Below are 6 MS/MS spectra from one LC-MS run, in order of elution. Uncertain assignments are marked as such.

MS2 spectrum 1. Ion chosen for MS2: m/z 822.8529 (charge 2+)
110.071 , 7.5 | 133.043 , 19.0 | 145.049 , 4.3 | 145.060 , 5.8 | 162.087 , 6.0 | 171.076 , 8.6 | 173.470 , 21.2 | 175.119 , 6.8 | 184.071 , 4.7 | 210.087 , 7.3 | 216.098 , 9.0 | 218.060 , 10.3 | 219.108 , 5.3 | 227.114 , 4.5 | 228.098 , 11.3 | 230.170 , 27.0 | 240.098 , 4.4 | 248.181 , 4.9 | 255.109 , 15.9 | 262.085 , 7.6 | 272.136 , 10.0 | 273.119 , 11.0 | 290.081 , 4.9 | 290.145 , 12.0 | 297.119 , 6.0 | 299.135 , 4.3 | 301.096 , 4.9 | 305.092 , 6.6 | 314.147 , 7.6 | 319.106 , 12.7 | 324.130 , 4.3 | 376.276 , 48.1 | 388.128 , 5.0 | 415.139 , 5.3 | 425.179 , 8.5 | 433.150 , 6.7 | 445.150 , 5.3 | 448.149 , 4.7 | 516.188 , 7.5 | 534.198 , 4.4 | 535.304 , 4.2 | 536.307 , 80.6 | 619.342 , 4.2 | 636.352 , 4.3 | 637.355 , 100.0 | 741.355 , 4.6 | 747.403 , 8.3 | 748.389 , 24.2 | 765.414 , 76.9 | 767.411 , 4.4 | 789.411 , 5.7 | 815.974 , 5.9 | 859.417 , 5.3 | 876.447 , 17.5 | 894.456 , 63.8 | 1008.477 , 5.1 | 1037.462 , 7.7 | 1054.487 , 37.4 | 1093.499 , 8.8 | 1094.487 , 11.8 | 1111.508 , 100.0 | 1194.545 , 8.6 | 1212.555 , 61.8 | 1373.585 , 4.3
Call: AGSGC[+57.0215]TGC[+57.0215]EQTC[+57.0215]K[+229.1629]
Est. probability: 99%
Molecular formula: C59[13C]4H106N19[15N]O25S3 | Explained intensity: 80% | Bond coverage: 10 of 12 | Protein match: lytic cellulose monooxygenase (C4-dehydrogenating) (CTHT_0022130, G0S408)
Peaks accounted for:
110.071 , 7.5 <?> | 133.043 , 19.0 <imm. C(cam)> | 145.049 , 4.3 <?> | 145.060 , 5.8 <int(GS)> | 162.087 , 6.0 <?> | 171.076 , 8.6 <?> | 173.470 , 21.2 <?> | 175.119 , 6.8 <?> | 184.071 , 4.7 <?> | 210.087 , 7.3 <?> | 216.098 , 9.0 <b3> | 218.060 , 10.3 <int(GC[+57.0215])> | 219.108 , 5.3 <?> | 227.114 , 4.5 <?> | 228.098 , 11.3 <?> | 230.170 , 27.0 <whole tag> | 240.098 , 4.4 <?> | 248.181 , 4.9 <?> | 255.109 , 15.9 <b4-H2O> | 262.085 , 7.6 <int(C[+57.0215]T)> | 272.136 , 10.0 <?> | 273.119 , 11.0 <b4> | 290.081 , 4.9 <int(C[+57.0215]E)> | 290.145 , 12.0 <?> | 297.119 , 6.0 <?> | 299.135 , 4.3 <?> | 301.096 , 4.9 <int(GC[+57.0215]T-H2O)> | 305.092 , 6.6 <int(SGC[+57.0215])> | 314.147 , 7.6 <?> | 319.106 , 12.7 <int(GC[+57.0215]T)> | 324.130 , 4.3 <?> | 376.276 , 48.1 <y1> | 388.128 , 5.0 <?> | 415.139 , 5.3 <b5-H2O> | 425.179 , 8.5 <?> | 433.150 , 6.7 <b5> | 445.150 , 5.3 <?> | 448.149 , 4.7 <int(TGC[+57.0215]E)> | 516.188 , 7.5 <b6-H2O> | 534.198 , 4.4 <b6> | 535.304 , 4.2 <?> | 536.307 , 80.6 <y2> | 619.342 , 4.2 <y3-H2O> | 636.352 , 4.3 <?> | 637.355 , 100.0 <y3> | 741.355 , 4.6 <?> | 747.403 , 8.3 <y4-H2O> | 748.389 , 24.2 <y4-NH3> | 765.414 , 76.9 <y4> | 767.411 , 4.4 <?> | 789.411 , 5.7 <?> | 815.974 , 5.9 <?> | 859.417 , 5.3 <?> | 876.447 , 17.5 <y5-H2O> | 894.456 , 63.8 <y5> | 1008.477 , 5.1 <?> | 1037.462 , 7.7 <y6-NH3> | 1054.487 , 37.4 <y6> | 1093.499 , 8.8 <y7-H2O> | 1094.487 , 11.8 <y7-NH3> | 1111.508 , 100.0 <y7> | 1194.545 , 8.6 <y8-H2O> | 1212.555 , 61.8 <y8> | 1373.585 , 4.3 <?>

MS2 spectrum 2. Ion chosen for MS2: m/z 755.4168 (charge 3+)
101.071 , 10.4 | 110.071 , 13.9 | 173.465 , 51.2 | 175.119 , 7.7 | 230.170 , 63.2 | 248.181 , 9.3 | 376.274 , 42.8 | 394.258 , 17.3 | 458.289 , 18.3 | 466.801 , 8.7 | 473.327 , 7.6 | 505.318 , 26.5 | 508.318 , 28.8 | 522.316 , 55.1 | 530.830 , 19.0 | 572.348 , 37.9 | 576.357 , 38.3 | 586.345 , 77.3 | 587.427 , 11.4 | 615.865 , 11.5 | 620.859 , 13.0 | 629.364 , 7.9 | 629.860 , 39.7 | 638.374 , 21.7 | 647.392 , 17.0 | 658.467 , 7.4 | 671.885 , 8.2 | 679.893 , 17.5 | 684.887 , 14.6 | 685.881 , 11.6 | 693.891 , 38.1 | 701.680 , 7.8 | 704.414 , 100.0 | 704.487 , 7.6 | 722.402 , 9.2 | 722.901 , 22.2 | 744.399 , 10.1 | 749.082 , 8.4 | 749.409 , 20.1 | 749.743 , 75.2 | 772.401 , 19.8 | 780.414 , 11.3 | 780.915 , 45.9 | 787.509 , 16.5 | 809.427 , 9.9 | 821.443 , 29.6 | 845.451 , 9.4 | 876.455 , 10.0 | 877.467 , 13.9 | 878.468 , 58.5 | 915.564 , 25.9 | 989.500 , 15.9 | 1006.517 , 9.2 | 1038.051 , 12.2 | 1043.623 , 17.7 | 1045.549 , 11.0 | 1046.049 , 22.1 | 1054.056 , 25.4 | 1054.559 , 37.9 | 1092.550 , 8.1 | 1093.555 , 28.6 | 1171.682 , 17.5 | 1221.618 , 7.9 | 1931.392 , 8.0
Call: [+229.1629]-K[+229.1629]AEQQQSQGN[+0.9840]GAAEK[+229.1629] selected as M+2
Est. probability: 90%
Molecular formula: C86[13C]12H163N24[15N]3O33 | Explained intensity: 48% | Bond coverage: 14 of 14 | Protein match: Putative phosphatidylinositol transporter protein (CTHT_0017550, G0S2K5)
Peaks accounted for:
101.071 , 10.4 <imm. Q> | 110.071 , 13.9 <?> | 173.465 , 51.2 <?> | 175.119 , 7.7 <?> | 230.170 , 63.2 <whole tag> | 248.181 , 9.3 <?> | 376.274 , 42.8 <y1> | 394.258 , 17.3 <b3 2+> | 458.289 , 18.3 <b4 2+> | 466.801 , 8.7 <?> | 473.327 , 7.6 <?> | 505.318 , 26.5 <y2> | 508.318 , 28.8 <?> | 522.316 , 55.1 <b5 2+> | 530.830 , 19.0 <?> | 572.348 , 37.9 <?> | 576.357 , 38.3 <y3> | 586.345 , 77.3 <b6 2+> | 587.427 , 11.4 <b1> | 615.865 , 11.5 <?> | 620.859 , 13.0 <b7-H2O 2+> | 629.364 , 7.9 <?> | 629.860 , 39.7 <b7 2+> | 638.374 , 21.7 <?> | 647.392 , 17.0 <y4> | 658.467 , 7.4 <b2> | 671.885 , 8.2 <?> | 679.893 , 17.5 <?> | 684.887 , 14.6 <b8-H2O 2+> | 685.881 , 11.6 <?> | 693.891 , 38.1 <b8 2+> | 701.680 , 7.8 <?> | 704.414 , 100.0 <y5> | 704.487 , 7.6 <?> | 722.402 , 9.2 <b9 2+> | 722.901 , 22.2 <b9 2+ 13C> | 744.399 , 10.1 <?> | 749.082 , 8.4 <?> | 749.409 , 20.1 <?> | 749.743 , 75.2 <?> | 772.401 , 19.8 <?> | 780.414 , 11.3 <?> | 780.915 , 45.9 <?> | 787.509 , 16.5 <b3> | 809.427 , 9.9 <?> | 821.443 , 29.6 <?> | 845.451 , 9.4 <?> | 876.455 , 10.0 <y7> | 877.467 , 13.9 <?> | 878.468 , 58.5 <?> | 915.564 , 25.9 <b4> | 989.500 , 15.9 <?> | 1006.517 , 9.2 <?> | 1038.051 , 12.2 <?> | 1043.623 , 17.7 <b5> | 1045.549 , 11.0 <?> | 1046.049 , 22.1 <?> | 1054.056 , 25.4 <?> | 1054.559 , 37.9 <?> | 1092.550 , 8.1 <?> | 1093.555 , 28.6 <?> | 1171.682 , 17.5 <b6> | 1221.618 , 7.9 <?> | 1931.392 , 8.0 <?>

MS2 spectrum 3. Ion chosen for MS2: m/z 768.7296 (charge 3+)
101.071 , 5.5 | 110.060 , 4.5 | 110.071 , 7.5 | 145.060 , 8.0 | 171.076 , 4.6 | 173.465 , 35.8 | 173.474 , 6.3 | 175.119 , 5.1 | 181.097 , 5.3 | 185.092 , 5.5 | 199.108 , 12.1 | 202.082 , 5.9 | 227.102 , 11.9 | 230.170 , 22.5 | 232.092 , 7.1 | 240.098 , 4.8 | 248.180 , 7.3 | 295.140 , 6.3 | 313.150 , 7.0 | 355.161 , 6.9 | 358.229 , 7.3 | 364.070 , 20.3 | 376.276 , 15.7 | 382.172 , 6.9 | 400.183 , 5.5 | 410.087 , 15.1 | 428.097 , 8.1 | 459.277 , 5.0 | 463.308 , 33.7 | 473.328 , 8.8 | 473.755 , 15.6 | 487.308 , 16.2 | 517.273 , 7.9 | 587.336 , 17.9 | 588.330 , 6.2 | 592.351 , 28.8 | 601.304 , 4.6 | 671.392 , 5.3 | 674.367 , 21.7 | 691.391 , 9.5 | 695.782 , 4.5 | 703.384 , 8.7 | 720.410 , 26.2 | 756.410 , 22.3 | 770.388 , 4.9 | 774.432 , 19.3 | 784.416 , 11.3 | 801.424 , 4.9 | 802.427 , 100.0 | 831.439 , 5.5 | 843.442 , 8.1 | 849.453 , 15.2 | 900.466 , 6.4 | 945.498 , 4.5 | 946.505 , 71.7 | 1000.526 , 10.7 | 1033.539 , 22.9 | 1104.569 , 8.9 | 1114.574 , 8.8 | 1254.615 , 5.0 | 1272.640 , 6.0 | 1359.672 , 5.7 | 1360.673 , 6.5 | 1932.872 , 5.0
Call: [+229.1629]-QDVRMSTMTESEVMAK[+229.1629] selected as M+3
Est. probability: 30%
Peaks accounted for:
101.071 , 5.5 <imm. Q> | 110.060 , 4.5 <?> | 110.071 , 7.5 <?> | 145.060 , 8.0 <?> | 171.076 , 4.6 <?> | 173.465 , 35.8 <?> | 173.474 , 6.3 <?> | 175.119 , 5.1 <?> | 181.097 , 5.3 <?> | 185.092 , 5.5 <?> | 199.108 , 12.1 <?> | 202.082 , 5.9 <?> | 227.102 , 11.9 <?> | 230.170 , 22.5 <whole tag> | 232.092 , 7.1 <?> | 240.098 , 4.8 <?> | 248.180 , 7.3 <?> | 295.140 , 6.3 <?> | 313.150 , 7.0 <?> | 355.161 , 6.9 <?> | 358.229 , 7.3 <b1> | 364.070 , 20.3 <?> | 376.276 , 15.7 <y1> | 382.172 , 6.9 <?> | 400.183 , 5.5 <?> | 410.087 , 15.1 <?> | 428.097 , 8.1 <?> | 459.277 , 5.0 <?> | 463.308 , 33.7 <?> | 473.328 , 8.8 <?> | 473.755 , 15.6 <b6 2+> | 487.308 , 16.2 <?> | 517.273 , 7.9 <?> | 587.336 , 17.9 <?> | 588.330 , 6.2 <?> | 592.351 , 28.8 <?> | 601.304 , 4.6 <?> | 671.392 , 5.3 <?> | 674.367 , 21.7 <?> | 691.391 , 9.5 <?> | 695.782 , 4.5 <?> | 703.384 , 8.7 <?> | 720.410 , 26.2 <?> | 756.410 , 22.3 <?> | 770.388 , 4.9 <?> | 774.432 , 19.3 <?> | 784.416 , 11.3 <?> | 801.424 , 4.9 <?> | 802.427 , 100.0 <?> | 831.439 , 5.5 <?> | 843.442 , 8.1 <?> | 849.453 , 15.2 <?> | 900.466 , 6.4 <?> | 945.498 , 4.5 <?> | 946.505 , 71.7 <b6> | 1000.526 , 10.7 <?> | 1033.539 , 22.9 <?> | 1104.569 , 8.9 <?> | 1114.574 , 8.8 <?> | 1254.615 , 5.0 <y9> | 1272.640 , 6.0 <?> | 1359.672 , 5.7 <?> | 1360.673 , 6.5 <?> | 1932.872 , 5.0 <?>

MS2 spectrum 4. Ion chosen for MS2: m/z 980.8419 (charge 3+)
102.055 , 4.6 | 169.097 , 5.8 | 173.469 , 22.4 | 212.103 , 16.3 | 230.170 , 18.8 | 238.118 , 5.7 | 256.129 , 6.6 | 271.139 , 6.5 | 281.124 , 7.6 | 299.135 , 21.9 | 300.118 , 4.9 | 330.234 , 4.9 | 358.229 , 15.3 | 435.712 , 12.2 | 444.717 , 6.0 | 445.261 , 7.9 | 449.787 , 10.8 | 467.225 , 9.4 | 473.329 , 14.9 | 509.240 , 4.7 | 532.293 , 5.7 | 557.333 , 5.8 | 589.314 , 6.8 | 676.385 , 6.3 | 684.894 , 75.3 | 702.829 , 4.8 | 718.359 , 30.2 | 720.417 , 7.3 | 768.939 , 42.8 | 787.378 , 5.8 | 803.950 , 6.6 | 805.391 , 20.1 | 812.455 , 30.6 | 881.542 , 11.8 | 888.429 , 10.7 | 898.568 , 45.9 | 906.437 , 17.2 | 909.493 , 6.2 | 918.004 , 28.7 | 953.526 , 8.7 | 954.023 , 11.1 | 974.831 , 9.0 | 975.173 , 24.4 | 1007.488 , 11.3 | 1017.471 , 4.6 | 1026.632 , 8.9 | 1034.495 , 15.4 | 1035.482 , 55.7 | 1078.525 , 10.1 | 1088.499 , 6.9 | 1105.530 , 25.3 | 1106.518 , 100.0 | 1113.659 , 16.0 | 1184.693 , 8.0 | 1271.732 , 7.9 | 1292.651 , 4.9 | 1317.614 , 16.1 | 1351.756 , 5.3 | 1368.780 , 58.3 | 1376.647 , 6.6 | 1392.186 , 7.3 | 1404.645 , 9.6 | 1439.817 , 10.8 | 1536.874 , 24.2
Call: [+229.1629]-QSSGESTQ[+0.9840]APNSPAPSASQPATRPK[+229.1629]
Est. probability: 85%
Other possibilities: [+229.1629]-QSSGESTQAPN[+0.9840]SPAPSASQPATRPK[+229.1629] (10%)
The site of the modification is ambiguous.
Molecular formula: C117[13C]8H204N34[15N]2O45 | Explained intensity: 89% | Bond coverage: 19 of 24 | Protein match: Translation initiation factor 4B-like protein (CTHT_0026950, G0S6U9)
Peaks accounted for (best match):
102.055 , 4.6 <imm. E> | 169.097 , 5.8 <int(AP)> | 173.469 , 22.4 <?> | 212.103 , 16.3 <int(PN)> | 230.170 , 18.8 <whole tag> | 238.118 , 5.7 <int(SPA-H2O)> | 256.129 , 6.6 <int(SPA)> | 271.139 , 6.5 <?> | 281.124 , 7.6 <int(PNS-H2O)> | 299.135 , 21.9 <int(PNS)> | 300.118 , 4.9 <?> | 330.234 , 4.9 <a1> | 358.229 , 15.3 <b1> | 435.712 , 12.2 <?> | 444.717 , 6.0 <?> | 445.261 , 7.9 <b2> | 449.787 , 10.8 <y6 2+> | 467.225 , 9.4 <int(PNSPA)> | 473.329 , 14.9 <y2> | 509.240 , 4.7 <?> | 532.293 , 5.7 <b3> | 557.333 , 5.8 <y8 2+> | 589.314 , 6.8 <b4> | 676.385 , 6.3 <y11-NH3 2+> | 684.894 , 75.3 <y11 2+> | 702.829 , 4.8 <?> | 718.359 , 30.2 <b5> | 720.417 , 7.3 <y12 2+> | 768.939 , 42.8 <y13 2+> | 787.378 , 5.8 <b6-H2O> | 803.950 , 6.6 <y14-NH3 2+> | 805.391 , 20.1 <b6> | 812.455 , 30.6 <y14 2+> | 881.542 , 11.8 <y6-NH3> | 888.429 , 10.7 <b7-H2O> | 898.568 , 45.9 <y6> | 906.437 , 17.2 <b7> | 909.493 , 6.2 <y16-NH3 2+> | 918.004 , 28.7 <y16 2+> | 953.526 , 8.7 <y17 2+> | 954.023 , 11.1 <y17 2+ 13C> | 974.831 , 9.0 <precursor-H2O 3+> | 975.173 , 24.4 <precursor-NH3 3+> | 1007.488 , 11.3 <a8> | 1017.471 , 4.6 <b8-H2O> | 1026.632 , 8.9 <y7> | 1034.495 , 15.4 <?> | 1035.482 , 55.7 <b8> | 1078.525 , 10.1 <a9> | 1088.499 , 6.9 <b9-H2O> | 1105.530 , 25.3 <?> | 1106.518 , 100.0 <b9> | 1113.659 , 16.0 <y8> | 1184.693 , 8.0 <y9> | 1271.732 , 7.9 <y10> | 1292.651 , 4.9 <?> | 1317.614 , 16.1 <b11> | 1351.756 , 5.3 <y11-NH3> | 1368.780 , 58.3 <y11> | 1376.647 , 6.6 <a12> | 1392.186 , 7.3 <?> | 1404.645 , 9.6 <b12> | 1439.817 , 10.8 <y12> | 1536.874 , 24.2 <y13>

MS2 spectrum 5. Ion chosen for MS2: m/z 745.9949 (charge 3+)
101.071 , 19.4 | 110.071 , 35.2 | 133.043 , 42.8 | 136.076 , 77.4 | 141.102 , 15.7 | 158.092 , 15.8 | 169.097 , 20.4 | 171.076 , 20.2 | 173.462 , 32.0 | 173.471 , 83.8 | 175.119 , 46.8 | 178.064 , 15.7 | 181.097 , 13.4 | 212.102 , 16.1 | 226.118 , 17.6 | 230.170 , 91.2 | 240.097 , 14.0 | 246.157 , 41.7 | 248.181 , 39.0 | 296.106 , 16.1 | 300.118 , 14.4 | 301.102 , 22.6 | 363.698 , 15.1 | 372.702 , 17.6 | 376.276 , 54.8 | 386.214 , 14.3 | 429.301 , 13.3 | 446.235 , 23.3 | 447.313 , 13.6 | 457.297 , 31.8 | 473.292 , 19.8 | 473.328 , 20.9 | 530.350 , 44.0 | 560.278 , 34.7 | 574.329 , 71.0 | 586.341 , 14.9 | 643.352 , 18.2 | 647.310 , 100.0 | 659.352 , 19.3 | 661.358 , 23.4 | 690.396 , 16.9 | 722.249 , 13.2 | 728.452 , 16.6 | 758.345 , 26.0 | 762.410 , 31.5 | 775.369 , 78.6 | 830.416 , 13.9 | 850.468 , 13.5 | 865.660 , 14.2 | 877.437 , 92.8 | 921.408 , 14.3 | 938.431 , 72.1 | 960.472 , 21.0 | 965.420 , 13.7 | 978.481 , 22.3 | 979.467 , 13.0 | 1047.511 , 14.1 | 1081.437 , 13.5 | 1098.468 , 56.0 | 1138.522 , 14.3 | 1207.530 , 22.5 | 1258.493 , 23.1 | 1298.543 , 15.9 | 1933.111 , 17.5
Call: [+229.1629]-GGIN[+0.9840]STDTC[+57.0215]C[+57.0215]YQSNAEAR selected as M+2
Est. probability: 90%
Molecular formula: C85[13C]4H141N26[15N]O36S2 | Explained intensity: 44% | Bond coverage: 11 of 17 | Protein match: SH3 domain-containing protein (CTHT_0034660, G0S6E8)
Peaks accounted for:
101.071 , 19.4 <imm. Q> | 110.071 , 35.2 <?> | 133.043 , 42.8 <imm. C(cam)> | 136.076 , 77.4 <imm. Y> | 141.102 , 15.7 <?> | 158.092 , 15.8 <y1-NH3> | 169.097 , 20.4 <?> | 171.076 , 20.2 <?> | 173.462 , 32.0 <?> | 173.471 , 83.8 <?> | 175.119 , 46.8 <y1> | 178.064 , 15.7 <?> | 181.097 , 13.4 <?> | 212.102 , 16.1 <?> | 226.118 , 17.6 <?> | 230.170 , 91.2 <whole tag> | 240.097 , 14.0 <?> | 246.157 , 41.7 <y2> | 248.181 , 39.0 <?> | 296.106 , 16.1 <?> | 300.118 , 14.4 <?> | 301.102 , 22.6 <?> | 363.698 , 15.1 <?> | 372.702 , 17.6 <?> | 376.276 , 54.8 <?> | 386.214 , 14.3 <?> | 429.301 , 13.3 <a3> | 446.235 , 23.3 <y4> | 447.313 , 13.6 <?> | 457.297 , 31.8 <b3> | 473.292 , 19.8 <?> | 473.328 , 20.9 <?> | 530.350 , 44.0 <?> | 560.278 , 34.7 <y5> | 574.329 , 71.0 <?> | 586.341 , 14.9 <?> | 643.352 , 18.2 <?> | 647.310 , 100.0 <y6> | 659.352 , 19.3 <b5> | 661.358 , 23.4 <?> | 690.396 , 16.9 <?> | 722.249 , 13.2 <?> | 728.452 , 16.6 <?> | 758.345 , 26.0 <y7-NH3> | 762.410 , 31.5 <?> | 775.369 , 78.6 <y7> | 830.416 , 13.9 <?> | 850.468 , 13.5 <?> | 865.660 , 14.2 <?> | 877.437 , 92.8 <?> | 921.408 , 14.3 <y8-NH3> | 938.431 , 72.1 <y8> | 960.472 , 21.0 <?> | 965.420 , 13.7 <?> | 978.481 , 22.3 <?> | 979.467 , 13.0 <?> | 1047.511 , 14.1 <?> | 1081.437 , 13.5 <y9-NH3> | 1098.468 , 56.0 <y9> | 1138.522 , 14.3 <?> | 1207.530 , 22.5 <?> | 1258.493 , 23.1 <y10> | 1298.543 , 15.9 <?> | 1933.111 , 17.5 <?>

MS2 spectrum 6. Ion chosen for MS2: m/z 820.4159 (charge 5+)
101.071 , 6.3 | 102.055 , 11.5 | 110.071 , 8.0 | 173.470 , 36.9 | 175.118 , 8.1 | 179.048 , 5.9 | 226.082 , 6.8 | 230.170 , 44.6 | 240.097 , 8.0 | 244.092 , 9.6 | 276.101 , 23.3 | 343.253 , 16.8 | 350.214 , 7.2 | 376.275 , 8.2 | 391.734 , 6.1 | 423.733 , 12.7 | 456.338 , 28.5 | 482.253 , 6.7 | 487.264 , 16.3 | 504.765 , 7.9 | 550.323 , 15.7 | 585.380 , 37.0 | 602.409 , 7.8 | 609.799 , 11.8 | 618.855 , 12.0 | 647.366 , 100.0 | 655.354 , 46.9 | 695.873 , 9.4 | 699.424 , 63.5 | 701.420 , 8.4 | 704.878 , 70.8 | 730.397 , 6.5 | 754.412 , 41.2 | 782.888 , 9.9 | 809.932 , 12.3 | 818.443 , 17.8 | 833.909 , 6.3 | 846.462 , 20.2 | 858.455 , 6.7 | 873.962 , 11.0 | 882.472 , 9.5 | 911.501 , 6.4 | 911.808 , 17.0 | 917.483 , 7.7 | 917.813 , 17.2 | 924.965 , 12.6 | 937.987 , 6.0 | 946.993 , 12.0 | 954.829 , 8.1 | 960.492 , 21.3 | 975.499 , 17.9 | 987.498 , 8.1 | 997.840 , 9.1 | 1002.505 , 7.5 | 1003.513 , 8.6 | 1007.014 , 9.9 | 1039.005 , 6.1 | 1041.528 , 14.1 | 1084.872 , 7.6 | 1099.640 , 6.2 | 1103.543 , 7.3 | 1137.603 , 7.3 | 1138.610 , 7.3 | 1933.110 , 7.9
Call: [+229.1629]-LLENM[+15.9949]ENEEENK[+229.1629]EQEQQVN[+0.9840]GHSK[+229.1629]PAPAGSR selected as M+1
Est. probability: 75%
Other possibilities: [+229.1629]-LLENM[+15.9949]ENEEEN[+0.9840]K[+229.1629]EQEQQVN[+0.9840]GHSK[+229.1629]PAPAGSR (5%); [+229.1629]-LLENM[+15.9949]ENEEENK[+229.1629]EQ[+0.9840]EQQVN[+0.9840]GHSK[+229.1629]PAPAGSR (5%)
Protein match: Coatomer subunit beta (CTHT_0034860, G0S6G7)
Peaks accounted for (best match):
101.071 , 6.3 <imm. Q> | 102.055 , 11.5 <imm. E> | 110.071 , 8.0 <imm. H> | 173.470 , 36.9 <?> | 175.118 , 8.1 <y1> | 179.048 , 5.9 <?> | 226.082 , 6.8 <int(EN-H2O)> | 230.170 , 44.6 <whole tag> | 240.097 , 8.0 <?> | 244.092 , 9.6 <int(EN)> | 276.101 , 23.3 <?> | 343.253 , 16.8 <b1> | 350.214 , 7.2 <?> | 376.275 , 8.2 <?> | 391.734 , 6.1 <?> | 423.733 , 12.7 <?> | 456.338 , 28.5 <b2> | 482.253 , 6.7 <?> | 487.264 , 16.3 <y5> | 504.765 , 7.9 <?> | 550.323 , 15.7 <y9 2+> | 585.380 , 37.0 <b3> | 602.409 , 7.8 <?> | 609.799 , 11.8 <?> | 618.855 , 12.0 <y10 2+> | 647.366 , 100.0 <y11 2+> | 655.354 , 46.9 <y7> | 695.873 , 9.4 <y12-H2O 2+> | 699.424 , 63.5 <b4> | 701.420 , 8.4 <?> | 704.878 , 70.8 <y12 2+> | 730.397 , 6.5 <int(EENK[+229.1629])> | 754.412 , 41.2 <y13 2+> | 782.888 , 9.9 <?> | 809.932 , 12.3 <y14-NH3 2+> | 818.443 , 17.8 <y14 2+> | 833.909 , 6.3 <?> | 846.462 , 20.2 <b5> | 858.455 , 6.7 <?> | 873.962 , 11.0 <y15-NH3 2+> | 882.472 , 9.5 <y15 2+> | 911.501 , 6.4 <b6-CH4SO> | 911.808 , 17.0 <?> | 917.483 , 7.7 <y21 3+> | 917.813 , 17.2 <y21 3+ 13C> | 924.965 , 12.6 <?> | 937.987 , 6.0 <y16-H2O 2+> | 946.993 , 12.0 <y16 2+> | 954.829 , 8.1 <?> | 960.492 , 21.3 <y22 3+> | 975.499 , 17.9 <b6> | 987.498 , 8.1 <?> | 997.840 , 9.1 <?> | 1002.505 , 7.5 <y17-NH3 2+> | 1003.513 , 8.6 <y23 3+> | 1007.014 , 9.9 <?> | 1039.005 , 6.1 <b13 2+> | 1041.528 , 14.1 <y24 3+> | 1084.872 , 7.6 <?> | 1099.640 , 6.2 <y9> | 1103.543 , 7.3 <?> | 1137.603 , 7.3 <?> | 1138.610 , 7.3 <?> | 1933.110 , 7.9 <?>

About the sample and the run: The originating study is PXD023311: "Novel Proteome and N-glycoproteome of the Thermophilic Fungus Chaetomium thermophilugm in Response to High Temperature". Species sampled: Thermochaetoides thermophila. Experimental condition: strain: CGMCC 3.17990; material: mycelium; medium: CCM medium; time: 3 days growth; temperature: 30, 50 and 55 °C mixed in one TMT set; fraction: 1. Digested with trypsin. Precursors were fragmented using HCD; instrument: Q Exactive Plus.